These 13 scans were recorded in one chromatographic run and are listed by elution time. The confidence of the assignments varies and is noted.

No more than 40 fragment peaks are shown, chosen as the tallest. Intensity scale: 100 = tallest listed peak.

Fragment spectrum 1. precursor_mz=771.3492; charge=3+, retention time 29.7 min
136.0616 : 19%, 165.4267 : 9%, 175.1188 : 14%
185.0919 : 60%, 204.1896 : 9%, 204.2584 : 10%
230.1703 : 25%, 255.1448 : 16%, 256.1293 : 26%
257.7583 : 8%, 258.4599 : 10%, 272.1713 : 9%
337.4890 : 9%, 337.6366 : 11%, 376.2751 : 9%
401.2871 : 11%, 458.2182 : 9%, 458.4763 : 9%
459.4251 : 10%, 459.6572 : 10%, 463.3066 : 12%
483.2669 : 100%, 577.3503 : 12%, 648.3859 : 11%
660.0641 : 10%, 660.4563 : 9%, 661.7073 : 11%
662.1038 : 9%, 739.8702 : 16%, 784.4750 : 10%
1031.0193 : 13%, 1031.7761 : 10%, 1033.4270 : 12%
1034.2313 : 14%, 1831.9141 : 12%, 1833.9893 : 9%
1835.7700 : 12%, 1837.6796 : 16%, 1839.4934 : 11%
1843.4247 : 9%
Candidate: [+42.0106]-AAASSSDSDSGRAESNEANSK[+229.1629], probability 90%
PTMs: acetylation on the N-terminus and a TMT 6/10/11-plex tag on K21
Molecular formula: C86[13C]4H147N28[15N]O42
Explained intensity: 28%
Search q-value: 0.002
Precursor neutral mass: 2311.026 Da
Residues whose order the peaks leave open: A1-A2, S4-D9, S10-E17
Fragment ions:
y1 376.2751
y2 463.3066
y3 577.3503
y4 648.3859
y12(2+) 739.8702
b2 185.0919
b3 256.1293
tag ion 230.1703

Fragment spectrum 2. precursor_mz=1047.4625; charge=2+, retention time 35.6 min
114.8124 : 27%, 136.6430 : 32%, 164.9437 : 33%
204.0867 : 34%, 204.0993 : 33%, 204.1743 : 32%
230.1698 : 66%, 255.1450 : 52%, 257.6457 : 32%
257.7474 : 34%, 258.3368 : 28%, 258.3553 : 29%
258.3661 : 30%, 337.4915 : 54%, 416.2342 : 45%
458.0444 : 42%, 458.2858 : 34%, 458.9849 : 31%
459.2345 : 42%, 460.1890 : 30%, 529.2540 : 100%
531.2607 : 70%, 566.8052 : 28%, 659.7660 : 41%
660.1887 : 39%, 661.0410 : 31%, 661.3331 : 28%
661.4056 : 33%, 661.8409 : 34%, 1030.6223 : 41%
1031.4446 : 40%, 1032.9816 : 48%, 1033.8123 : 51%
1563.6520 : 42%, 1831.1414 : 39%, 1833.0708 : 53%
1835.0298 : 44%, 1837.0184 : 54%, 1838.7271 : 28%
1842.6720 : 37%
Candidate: [+229.1629]-ADDSASEASSTGQEPC[+57.0215]PR, probability 60% / other, probability 40%
Precursor neutral mass: 2092.910 Da
Fragment ions:
y4 529.2540
y9 1031.4446
y15 1563.6520
b2 416.2342
b3 531.2607
y2-17 255.1450
tag ion 230.1698

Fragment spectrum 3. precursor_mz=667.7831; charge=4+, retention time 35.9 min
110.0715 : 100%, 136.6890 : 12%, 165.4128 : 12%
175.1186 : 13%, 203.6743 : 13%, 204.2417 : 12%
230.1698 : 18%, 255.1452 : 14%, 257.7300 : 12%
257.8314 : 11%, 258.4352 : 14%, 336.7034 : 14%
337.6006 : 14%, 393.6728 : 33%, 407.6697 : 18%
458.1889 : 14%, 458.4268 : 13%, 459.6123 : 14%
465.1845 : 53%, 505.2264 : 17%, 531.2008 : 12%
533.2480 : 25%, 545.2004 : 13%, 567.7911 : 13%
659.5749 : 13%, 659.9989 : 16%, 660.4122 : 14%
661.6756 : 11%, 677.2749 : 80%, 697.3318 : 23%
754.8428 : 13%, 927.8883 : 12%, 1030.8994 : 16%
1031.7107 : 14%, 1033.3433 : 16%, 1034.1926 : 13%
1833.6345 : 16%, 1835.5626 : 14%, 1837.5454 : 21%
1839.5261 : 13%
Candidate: [+229.1629]-C[+57.0215]DGDHDC[+57.0215]ADGSDEK[+229.1629]DC[+57.0215]TPR, probability 99%
PTMs: a TMT 6/10/11-plex tag on the N-terminus, carbamidomethylation on C1, carbamidomethylation on C7, a TMT 6/10/11-plex tag on K14 and carbamidomethylation on C16
Molecular formula: C97[13C]8H164N30[15N]2O43S3
Explained intensity: 52%
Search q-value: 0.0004
Precursor neutral mass: 2667.103 Da
Residues whose order the peaks leave open: C1-D2, G3-D4, G10-D12, E13-D15, C16-P18
Fragment ions:
y1 175.1186
y4 533.2480
y7(2+) 567.7911
y10(2+) 697.3318
y11(2+) 754.8428
y14(2+) 927.8883
b2 505.2264
b4 677.2749
b5(2+) 407.6697
b6(2+) 465.1845
b7(2+) 545.2004
y2-17 255.1452
imm. H 110.0715
tag ion 230.1698

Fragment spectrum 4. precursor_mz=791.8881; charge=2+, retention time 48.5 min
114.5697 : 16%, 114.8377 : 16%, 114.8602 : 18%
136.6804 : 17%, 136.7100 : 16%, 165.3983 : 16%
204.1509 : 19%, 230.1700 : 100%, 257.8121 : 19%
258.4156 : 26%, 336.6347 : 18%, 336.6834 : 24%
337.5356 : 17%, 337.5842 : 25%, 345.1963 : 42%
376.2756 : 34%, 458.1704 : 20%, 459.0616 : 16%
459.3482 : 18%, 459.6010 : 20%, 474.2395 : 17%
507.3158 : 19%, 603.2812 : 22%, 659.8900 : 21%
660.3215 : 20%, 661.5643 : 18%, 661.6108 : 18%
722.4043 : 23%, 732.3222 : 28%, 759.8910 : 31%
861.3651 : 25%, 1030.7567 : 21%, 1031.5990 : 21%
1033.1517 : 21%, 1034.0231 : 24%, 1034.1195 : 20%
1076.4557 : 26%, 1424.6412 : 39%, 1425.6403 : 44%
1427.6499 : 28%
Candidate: [+229.1629]-DEEEESQMK[+229.1629], probability 99%
PTMs: a TMT 6/10/11-plex tag on the N-terminus and a TMT 6/10/11-plex tag on K9
Molecular formula: C59[13C]8H109N13[15N]2O26S
Explained intensity: 34%
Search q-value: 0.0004
Precursor neutral mass: 1581.762 Da
Residues whose order the peaks leave open: S6-Q7
Fragment ions:
y1 376.2756
y2 507.3158
y4 722.4043
b1 345.1963
b2 474.2395
b3 603.2812
b4 732.3222
b5 861.3651
b7 1076.4557
tag ion 230.1700

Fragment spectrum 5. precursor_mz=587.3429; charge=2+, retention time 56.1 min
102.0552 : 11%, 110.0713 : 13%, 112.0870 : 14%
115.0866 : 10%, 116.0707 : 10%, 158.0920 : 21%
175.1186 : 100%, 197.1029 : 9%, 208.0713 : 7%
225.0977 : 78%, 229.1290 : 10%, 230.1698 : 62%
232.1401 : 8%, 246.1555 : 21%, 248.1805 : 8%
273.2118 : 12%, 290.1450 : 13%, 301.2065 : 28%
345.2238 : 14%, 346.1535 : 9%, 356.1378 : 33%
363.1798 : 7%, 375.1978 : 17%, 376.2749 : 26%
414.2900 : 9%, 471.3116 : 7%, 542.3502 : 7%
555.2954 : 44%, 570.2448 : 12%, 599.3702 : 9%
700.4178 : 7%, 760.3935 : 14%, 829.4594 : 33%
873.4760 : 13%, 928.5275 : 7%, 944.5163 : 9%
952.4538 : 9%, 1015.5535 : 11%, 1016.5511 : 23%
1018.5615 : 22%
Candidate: [+229.1629]-ALGAGTEVAR, probability 99%
PTMs: a TMT 6/10/11-plex tag on the N-terminus
Molecular formula: C47[13C]4H89N14[15N]O16
Explained intensity: 51%
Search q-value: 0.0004
Precursor neutral mass: 1172.671 Da
Residues whose order the peaks leave open: none
Fragment ions:
y1 175.1186
y2 246.1555
y3 345.2238
y8 760.3935
y9 873.4760
b1 301.2065
b2 414.2900
b3 471.3116
b4 542.3502
b5 599.3702
b6 700.4178
b7 829.4594
b8 928.5275
y1-17 158.0920
y2-17 229.1290
a1 273.2118
imm. E 102.0552
imm. R-17 112.0870
tag ion 230.1698

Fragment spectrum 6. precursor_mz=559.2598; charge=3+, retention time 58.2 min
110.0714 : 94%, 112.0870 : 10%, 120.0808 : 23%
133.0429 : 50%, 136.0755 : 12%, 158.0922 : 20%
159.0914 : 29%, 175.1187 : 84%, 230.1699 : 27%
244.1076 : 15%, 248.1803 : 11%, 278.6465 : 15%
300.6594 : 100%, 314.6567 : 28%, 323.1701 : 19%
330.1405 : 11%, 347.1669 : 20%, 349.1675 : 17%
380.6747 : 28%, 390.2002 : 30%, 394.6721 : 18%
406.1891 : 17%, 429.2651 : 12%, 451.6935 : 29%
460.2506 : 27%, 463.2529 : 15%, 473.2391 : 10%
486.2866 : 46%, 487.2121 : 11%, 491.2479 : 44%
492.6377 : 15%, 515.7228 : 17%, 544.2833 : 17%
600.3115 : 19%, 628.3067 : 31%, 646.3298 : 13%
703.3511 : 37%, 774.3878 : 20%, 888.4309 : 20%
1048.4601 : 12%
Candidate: [+229.1629]-C[+57.0215]THC[+57.0215]NAGWIGDR, probability 99%
PTMs: a TMT 6/10/11-plex tag on the N-terminus, carbamidomethylation on C1 and carbamidomethylation on C4
Molecular formula: C66[13C]4H107N22[15N]O21S2
Explained intensity: 69%
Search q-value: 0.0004
Precursor neutral mass: 1674.758 Da
Residues whose order the peaks leave open: G10-D11
Fragment ions:
y1 175.1187
y3 347.1669
y4 460.2506
y5 646.3298
y6 703.3511
y7 774.3878
y8 888.4309
y9 1048.4601
b1 390.2002
b2 491.2479
b3 628.3067
b3(2+) 314.6567
b4(2+) 394.6721
b5(2+) 451.6935
b6(2+) 487.2121
b7(2+) 515.7228
y1-17 158.0922
y3-17 330.1405
b2-18 473.2391
a2 463.2529
a3 600.3115
internal GW 244.1076
imm. H 110.0714
imm. R-17 112.0870
imm. C(cam) 133.0429
imm. W 159.0914
tag ion 230.1699

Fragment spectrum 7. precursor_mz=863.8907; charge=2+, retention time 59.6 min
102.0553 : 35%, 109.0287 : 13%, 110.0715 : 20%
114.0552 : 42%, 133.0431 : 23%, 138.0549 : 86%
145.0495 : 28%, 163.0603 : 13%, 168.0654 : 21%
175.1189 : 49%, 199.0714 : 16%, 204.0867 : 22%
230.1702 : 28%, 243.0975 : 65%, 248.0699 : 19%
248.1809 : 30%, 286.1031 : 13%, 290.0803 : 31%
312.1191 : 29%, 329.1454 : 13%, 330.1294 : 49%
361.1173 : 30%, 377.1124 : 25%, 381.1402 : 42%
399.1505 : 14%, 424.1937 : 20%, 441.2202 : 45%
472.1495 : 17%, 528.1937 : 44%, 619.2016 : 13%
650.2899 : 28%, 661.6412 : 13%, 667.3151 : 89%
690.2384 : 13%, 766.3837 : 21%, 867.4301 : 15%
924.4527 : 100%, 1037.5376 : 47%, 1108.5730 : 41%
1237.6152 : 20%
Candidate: [+42.0106]-AESC[+57.0215]EALGTVPEHER, probability 99%
PTMs: acetylation on the N-terminus and carbamidomethylation on C4
Molecular formula: C70H111N21O28S
Explained intensity: 69%
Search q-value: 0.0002
Precursor neutral mass: 1725.767 Da
Residues whose order the peaks leave open: P11-E12, H13-E14
Fragment ions:
y1 175.1189
y3 441.2202
y5 667.3151
y6 766.3837
y7 867.4301
y8 924.4527
y9 1037.5376
y10 1108.5730
y11 1237.6152
b1 114.0552
b2 243.0975
b3 330.1294
b5 619.2016
b6 690.2384
y3-17 424.1937
y5-17 650.2899
b3-18 312.1191
b4-18 472.1495
internal SC[+57.0215] 248.0699
internal C[+57.0215]E 290.0803
internal C[+57.0215]EA 361.1173
internal ESC[+57.0215] 377.1124
imm. E 102.0553
imm. H 110.0715
imm. C(cam) 133.0431

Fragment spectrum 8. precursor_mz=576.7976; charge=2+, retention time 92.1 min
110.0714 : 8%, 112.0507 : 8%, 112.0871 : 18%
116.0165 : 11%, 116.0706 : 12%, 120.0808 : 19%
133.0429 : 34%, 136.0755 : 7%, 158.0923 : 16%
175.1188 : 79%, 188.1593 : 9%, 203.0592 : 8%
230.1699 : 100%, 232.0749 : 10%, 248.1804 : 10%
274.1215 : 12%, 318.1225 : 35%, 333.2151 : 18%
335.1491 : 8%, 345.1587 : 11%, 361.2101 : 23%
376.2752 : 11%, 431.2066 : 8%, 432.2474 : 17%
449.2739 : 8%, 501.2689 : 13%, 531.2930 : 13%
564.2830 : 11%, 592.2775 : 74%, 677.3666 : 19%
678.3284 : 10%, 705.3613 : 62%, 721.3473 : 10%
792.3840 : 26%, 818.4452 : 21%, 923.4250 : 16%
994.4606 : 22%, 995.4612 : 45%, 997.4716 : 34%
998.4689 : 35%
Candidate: [+229.1629]-MAC[+57.0215]LLC[+57.0215]R, probability 99%
PTMs: a TMT 6/10/11-plex tag on the N-terminus, carbamidomethylation on C3 and carbamidomethylation on C6
Molecular formula: C44[13C]4H86N13[15N]O12S3
Explained intensity: 67%
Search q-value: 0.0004
Precursor neutral mass: 1151.581 Da
Residues whose order the peaks leave open: none
Fragment ions:
y1 175.1188
y2 335.1491
y5 721.3473
y6 792.3840
b1 361.2101
b2 432.2474
b3 592.2775
b4 705.3613
b5 818.4452
y1-17 158.0923
y2-17 318.1225
y3-17 431.2066
a1 333.2151
a3 564.2830
a4 677.3666
internal AC[+57.0215] 232.0749
internal C[+57.0215]L 274.1215
internal AC[+57.0215]L 345.1587
imm. R-17 112.0871
imm. C(cam) 133.0429
tag ion 230.1699

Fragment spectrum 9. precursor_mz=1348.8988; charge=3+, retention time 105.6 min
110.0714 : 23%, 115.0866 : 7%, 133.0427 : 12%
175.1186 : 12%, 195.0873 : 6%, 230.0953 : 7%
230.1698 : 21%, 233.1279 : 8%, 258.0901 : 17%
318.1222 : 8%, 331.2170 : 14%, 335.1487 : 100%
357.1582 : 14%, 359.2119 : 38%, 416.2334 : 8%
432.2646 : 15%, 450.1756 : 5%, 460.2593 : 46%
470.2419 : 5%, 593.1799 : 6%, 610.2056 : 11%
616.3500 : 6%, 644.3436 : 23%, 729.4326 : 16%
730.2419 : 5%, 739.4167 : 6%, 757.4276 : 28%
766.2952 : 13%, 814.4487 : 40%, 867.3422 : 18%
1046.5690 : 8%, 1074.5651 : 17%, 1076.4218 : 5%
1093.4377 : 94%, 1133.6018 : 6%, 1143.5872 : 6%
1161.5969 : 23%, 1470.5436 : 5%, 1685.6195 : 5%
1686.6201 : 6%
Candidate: [+229.1629]-ETPSLGPYSPC[+57.0215]VLC[+57.0215]TC[+57.0215]NGHSETC[+57.0215]DPETGVC[+57.0215]DC[+57.0215]R, probability 90%
PTMs: a TMT 6/10/11-plex tag on the N-terminus, carbamidomethylation on C11, carbamidomethylation on C14, carbamidomethylation on C16, carbamidomethylation on C23, carbamidomethylation on C30 and carbamidomethylation on C32
Molecular formula: C159[13C]4H255N46[15N]O61S6
Explained intensity: 95%
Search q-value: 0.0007
Precursor neutral mass: 4043.675 Da
Residues whose order the peaks leave open: P3-S4, P7-Y8, P10-H19, S20-D24, P25-E26, G28-V29
Fragment ions:
y1 175.1186
y2 335.1487
y3 450.1756
y4 610.2056
y6 766.2952
y7 867.3422
y9 1093.4377
y14 1685.6195
b1 359.2119
b2 460.2593
b4 644.3436
b5 757.4276
b6 814.4487
b8 1074.5651
b9 1161.5969
y2-17 318.1222
y4-17 593.1799
b5-18 739.4167
b9-18 1143.5872
a1 331.2170
a2 432.2646
a4 616.3500
a5 729.4326
a8 1046.5690
a9 1133.6018
internal GH 195.0873
internal PC[+57.0215]-28 230.0953
internal PC[+57.0215] 258.0901
internal PC[+57.0215]V 357.1582
internal PC[+57.0215]VL 470.2419
imm. H 110.0714
imm. C(cam) 133.0427
tag ion 230.1698
y14 iso1 1686.6201

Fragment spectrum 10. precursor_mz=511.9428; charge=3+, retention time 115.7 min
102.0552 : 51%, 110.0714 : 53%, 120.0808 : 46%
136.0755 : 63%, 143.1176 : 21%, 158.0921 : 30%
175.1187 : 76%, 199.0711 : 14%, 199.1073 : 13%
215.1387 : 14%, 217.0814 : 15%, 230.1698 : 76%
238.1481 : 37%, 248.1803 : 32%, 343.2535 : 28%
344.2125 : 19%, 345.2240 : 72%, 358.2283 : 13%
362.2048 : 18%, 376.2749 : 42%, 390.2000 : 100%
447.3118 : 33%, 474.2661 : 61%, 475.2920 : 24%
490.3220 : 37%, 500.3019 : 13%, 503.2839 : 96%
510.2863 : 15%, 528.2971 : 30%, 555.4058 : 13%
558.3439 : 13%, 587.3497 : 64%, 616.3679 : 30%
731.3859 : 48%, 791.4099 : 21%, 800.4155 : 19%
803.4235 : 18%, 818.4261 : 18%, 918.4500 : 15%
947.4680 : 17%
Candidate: [+229.1629]-C[+57.0215]ILDSELEGIR, probability 99%
PTMs: a TMT 6/10/11-plex tag on the N-terminus and carbamidomethylation on C1
Molecular formula: C62[13C]4H113N16[15N]O22S
Explained intensity: 58%
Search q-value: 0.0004
Precursor neutral mass: 1532.807 Da
Residues whose order the peaks leave open: G9-I10
Fragment ions:
y1 175.1187
y3 345.2240
y4 474.2661
y5 587.3497
y7 803.4235
y8 918.4500
b1 390.2000
b2 503.2839
b3 616.3679
b5 818.4261
b6 947.4680
y1-17 158.0921
b5-18 800.4155
a1 362.2048
a2 475.2920
internal SE-18 199.0711
internal SE 217.0814
imm. E 102.0552
tag ion 230.1698

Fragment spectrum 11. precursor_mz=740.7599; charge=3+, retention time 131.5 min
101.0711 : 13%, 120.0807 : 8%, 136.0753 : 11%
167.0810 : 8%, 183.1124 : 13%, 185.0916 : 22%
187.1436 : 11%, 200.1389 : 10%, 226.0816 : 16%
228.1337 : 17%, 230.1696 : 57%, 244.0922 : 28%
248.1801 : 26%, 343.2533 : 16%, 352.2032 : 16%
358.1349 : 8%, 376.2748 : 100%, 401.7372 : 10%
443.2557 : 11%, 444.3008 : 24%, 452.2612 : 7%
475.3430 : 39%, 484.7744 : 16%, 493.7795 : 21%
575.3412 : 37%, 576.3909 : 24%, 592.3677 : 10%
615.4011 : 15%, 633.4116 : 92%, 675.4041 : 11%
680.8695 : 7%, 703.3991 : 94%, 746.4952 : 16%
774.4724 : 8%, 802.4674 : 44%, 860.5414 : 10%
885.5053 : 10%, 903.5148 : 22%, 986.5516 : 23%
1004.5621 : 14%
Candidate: [+229.1629]-LTMQVTTLNENLGTVK[+229.1629], probability 99%
PTMs: a TMT 6/10/11-plex tag on the N-terminus and a TMT 6/10/11-plex tag on K16
Molecular formula: C91[13C]8H172N22[15N]2O30S
Explained intensity: 79%
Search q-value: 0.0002
Precursor neutral mass: 2219.258 Da
Residues whose order the peaks leave open: L8-E10
Fragment ions:
y1 376.2748
y2 475.3430
y3 576.3909
y4 633.4116
y5 746.4952
y6 860.5414
b1 343.2533
b2 444.3008
b3 575.3412
b4 703.3991
b5 802.4674
b6 903.5148
b7 1004.5621
y4-18 615.4011
b6-18 885.5053
b7-18 986.5516
a4 675.4041
a5 774.4724
internal QV-28 200.1389
internal NE-18 226.0816
internal QV 228.1337
internal NE 244.0922
internal NEN 358.1349
imm. Q 101.0711
tag ion 230.1696

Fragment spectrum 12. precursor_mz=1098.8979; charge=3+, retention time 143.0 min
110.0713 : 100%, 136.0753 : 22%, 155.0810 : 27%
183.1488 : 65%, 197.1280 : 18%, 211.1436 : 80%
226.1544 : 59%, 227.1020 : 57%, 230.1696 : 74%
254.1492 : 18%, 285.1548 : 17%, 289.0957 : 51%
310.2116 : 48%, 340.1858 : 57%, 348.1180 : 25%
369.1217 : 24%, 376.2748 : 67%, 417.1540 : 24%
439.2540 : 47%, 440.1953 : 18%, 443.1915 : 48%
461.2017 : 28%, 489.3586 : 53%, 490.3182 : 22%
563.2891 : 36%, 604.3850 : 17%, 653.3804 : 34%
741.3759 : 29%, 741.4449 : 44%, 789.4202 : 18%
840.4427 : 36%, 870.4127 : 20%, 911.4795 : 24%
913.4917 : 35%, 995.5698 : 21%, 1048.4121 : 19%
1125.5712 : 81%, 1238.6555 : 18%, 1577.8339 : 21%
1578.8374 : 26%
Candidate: [+229.1629]-AYNYVAQEVDGYHAFQTLTQIYNK[+229.1629], probability 90%
PTMs: a TMT 6/10/11-plex tag on the N-terminus and a TMT 6/10/11-plex tag on K24
Molecular formula: C146[13C]8H226N34[15N]2O44
Explained intensity: 33%
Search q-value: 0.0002
Precursor neutral mass: 3293.672 Da
Residues whose order the peaks leave open: A1-Y4, Q7-H13, A14-L18, T19-I21
Fragment ions:
y1 376.2748
y2 490.3182
y3 653.3804
y6 995.5698
b4 741.3759
b5 840.4427
b6 911.4795
b13(2+) 870.4127
y5-17(2+) 439.2540
imm. H 110.0713
imm. Y 136.0753
tag ion 230.1696

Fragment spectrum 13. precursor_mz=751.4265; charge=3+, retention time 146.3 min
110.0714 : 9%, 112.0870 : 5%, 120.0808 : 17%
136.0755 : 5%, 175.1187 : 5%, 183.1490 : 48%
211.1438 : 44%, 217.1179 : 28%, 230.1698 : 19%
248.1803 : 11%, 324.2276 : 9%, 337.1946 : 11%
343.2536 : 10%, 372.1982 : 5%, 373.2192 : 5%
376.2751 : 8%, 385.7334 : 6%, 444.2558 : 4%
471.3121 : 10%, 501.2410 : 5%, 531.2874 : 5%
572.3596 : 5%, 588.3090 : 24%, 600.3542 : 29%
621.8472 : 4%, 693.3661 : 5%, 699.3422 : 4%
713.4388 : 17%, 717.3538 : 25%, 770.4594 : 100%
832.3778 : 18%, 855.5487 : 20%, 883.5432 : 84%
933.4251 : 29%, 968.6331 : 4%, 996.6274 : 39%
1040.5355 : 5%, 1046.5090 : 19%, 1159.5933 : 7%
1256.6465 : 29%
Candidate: [+229.1629]-LQELGLLPLLTDEGSARPT, probability 99%
PTMs: a TMT 6/10/11-plex tag on the N-terminus
Molecular formula: C97[13C]4H171N24[15N]O32
Explained intensity: 88%
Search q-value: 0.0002
Precursor neutral mass: 2251.258 Da
Residues whose order the peaks leave open: P18-T19
Fragment ions:
y2 217.1179
y3 373.2192
y4 444.2558
y5 531.2874
y6 588.3090
y7 717.3538
y8 832.3778
y9 933.4251
y10 1046.5090
y11 1159.5933
y12 1256.6465
b1 343.2536
b2 471.3121
b3 600.3542
b4 713.4388
b5 770.4594
b6 883.5432
b7 996.6274
y7-18 699.3422
a3 572.3596
a6 855.5487
a7 968.6331
internal LP-28 183.1490
internal LP 211.1438
internal LLP 324.2276
internal GSAR 372.1982
imm. R-17 112.0870
tag ion 230.1698

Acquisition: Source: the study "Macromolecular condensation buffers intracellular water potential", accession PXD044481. Organism: Mus musculus. Primary mouse lung fibroblasts were adapted for two weeks to different temperatures and medium osmolarities to study proteome and phosphoproteome adaptation to changes in water potential. Ten samples (five conditions in duplicate) were TMT-labelled, pooled and fractionated. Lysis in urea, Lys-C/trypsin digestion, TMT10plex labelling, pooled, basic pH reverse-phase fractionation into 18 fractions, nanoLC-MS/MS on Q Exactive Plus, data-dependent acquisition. Recorded for this sample: material: primary lung fibroblasts; tmt channels: control, hypoosmotic, hyperosmotic, low temperature, high temperature (duplicates) mixed in one run. Digest: trypsin. The peptide ions were fragmented by HCD.